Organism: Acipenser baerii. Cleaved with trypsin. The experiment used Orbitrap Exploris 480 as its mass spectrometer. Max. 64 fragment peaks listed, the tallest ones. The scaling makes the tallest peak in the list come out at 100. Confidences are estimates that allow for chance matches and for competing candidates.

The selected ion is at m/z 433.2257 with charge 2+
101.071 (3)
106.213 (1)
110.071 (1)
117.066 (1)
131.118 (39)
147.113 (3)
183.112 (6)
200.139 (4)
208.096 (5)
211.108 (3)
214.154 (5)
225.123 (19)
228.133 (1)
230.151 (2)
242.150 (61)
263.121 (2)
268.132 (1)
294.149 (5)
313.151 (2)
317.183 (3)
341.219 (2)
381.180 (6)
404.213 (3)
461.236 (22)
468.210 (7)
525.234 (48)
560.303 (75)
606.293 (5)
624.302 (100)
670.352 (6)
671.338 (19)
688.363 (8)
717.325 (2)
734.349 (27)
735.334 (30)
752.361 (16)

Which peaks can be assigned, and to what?
m/z 147.113: y1 +K
m/z 294.149: y2 +M[Oxidation]
m/z 381.180: y3 +S
m/z 468.210: y4 +S
m/z 525.234: y5 +G
m/z 263.121: y5++
m/z 624.302: y6 +V
m/z 752.361: y7 +Q
m/z 242.150: b2 +IQ
m/z 341.219: b3 +V
m/z 230.151: y2-CH4SO
m/z 317.183: y3-CH4SO
m/z 404.213: y4-CH4SO
m/z 461.236: y5-CH4SO
m/z 560.303: y6-CH4SO
m/z 606.293: y6-H2O
m/z 688.363: y7-CH4SO
m/z 734.349: y7-H2O
m/z 735.334: y7-NH3
m/z 225.123: b2-NH3
m/z 214.154: a2
m/z 200.139: internal QV-CO
m/z 228.133: internal QV
m/z 101.071: Imm-Q

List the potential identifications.
1) IQVGSSM[Oxidation]K: very high

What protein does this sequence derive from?
Guanylate cyclase (EOD39_8564, A0A662YZ26, Acipenser ruthenus), residues 2584 to 2591; the same sequence is also encoded elsewhere (other genes: 1).